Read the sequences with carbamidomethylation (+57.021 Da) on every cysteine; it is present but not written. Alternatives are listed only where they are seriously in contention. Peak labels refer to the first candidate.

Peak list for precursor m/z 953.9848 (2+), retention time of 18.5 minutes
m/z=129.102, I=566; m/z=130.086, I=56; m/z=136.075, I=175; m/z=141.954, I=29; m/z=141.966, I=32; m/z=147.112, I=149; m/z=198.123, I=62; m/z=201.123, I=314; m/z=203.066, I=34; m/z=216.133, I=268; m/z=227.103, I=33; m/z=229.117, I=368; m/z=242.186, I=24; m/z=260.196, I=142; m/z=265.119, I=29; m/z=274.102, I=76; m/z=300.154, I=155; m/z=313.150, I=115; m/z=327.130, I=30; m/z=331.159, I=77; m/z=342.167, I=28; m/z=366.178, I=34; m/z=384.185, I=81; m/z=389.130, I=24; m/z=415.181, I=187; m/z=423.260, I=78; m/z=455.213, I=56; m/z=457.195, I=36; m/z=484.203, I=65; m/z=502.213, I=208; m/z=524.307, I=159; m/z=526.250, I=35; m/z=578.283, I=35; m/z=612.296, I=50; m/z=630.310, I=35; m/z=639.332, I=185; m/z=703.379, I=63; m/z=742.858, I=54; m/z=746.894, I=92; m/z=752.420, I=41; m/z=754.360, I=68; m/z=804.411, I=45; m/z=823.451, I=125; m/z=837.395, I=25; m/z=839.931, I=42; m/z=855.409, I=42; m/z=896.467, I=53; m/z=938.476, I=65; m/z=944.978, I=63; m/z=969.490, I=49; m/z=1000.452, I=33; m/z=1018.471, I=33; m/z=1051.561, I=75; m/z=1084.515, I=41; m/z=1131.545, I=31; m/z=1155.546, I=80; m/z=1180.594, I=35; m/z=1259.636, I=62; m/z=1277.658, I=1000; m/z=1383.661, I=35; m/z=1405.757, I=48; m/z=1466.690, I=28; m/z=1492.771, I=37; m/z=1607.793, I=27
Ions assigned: {"y11": 1277.658, "y1-H2O": 129.102, "b2": 229.117, "a2": 201.123, "int(SK)": 216.133, "b5": 502.213, "b4": 415.181, "y5": 639.332, "imm. Y": 136.075, "y4": 524.307, "b3": 300.154, "y1": 147.112, "y2": 260.196, "y7": 823.451, "int(DSK-H2O)": 313.150, "y13²⁺": 746.894, "b11": 1155.546, "y3": 423.260, "int(DSK)": 331.159, "int(ADS)": 274.102, "y9": 1051.561, "b5-H2O": 484.203, "y8": 938.476, "precursor-H2O²⁺": 944.978, "y12²⁺": 703.379, "int(SK-H2O)": 198.123, "y11-H2O": 1259.636, "int(PELD)": 455.213, "y1-NH3": 130.086, "b14²⁺": 742.858, "y16²⁺": 896.467, "b6-H2O": 612.296, "b9": 969.490, "y12": 1405.757, "y14²⁺": 804.411, "y15²⁺": 839.931, "y6": 752.420, "b10": 1084.515, "y13": 1492.771, "int(PELDA)": 526.250, "y10": 1180.594, "b11²⁺": 578.283, "b6": 630.310, "b13": 1383.661, "int(DS)": 203.066, "int(PE)": 227.103, "int(TY)": 265.119, "b14-H2O": 1466.690, "y14": 1607.793, "y2-H2O": 242.186}
First choice: DLADSKPELDALN(deam)TYLK [0.99]
Mods: deamidation on N13
Elemental formula: C84H135N19O31
Theoretical neutral mass: 1905.9571 Da
Protein's organism: Dictyostelium discoideum
Precursor neutral mass: 1905.955 Da

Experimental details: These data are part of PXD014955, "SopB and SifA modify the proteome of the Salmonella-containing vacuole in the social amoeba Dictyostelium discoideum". The study covers Dictyostelium discoideum and Salmonella enterica subsp. enterica serovar Typhimurium str. 14028S. The digest was prepared with trypsin. Precursors were fragmented using HCD; instrument: Q Exactive.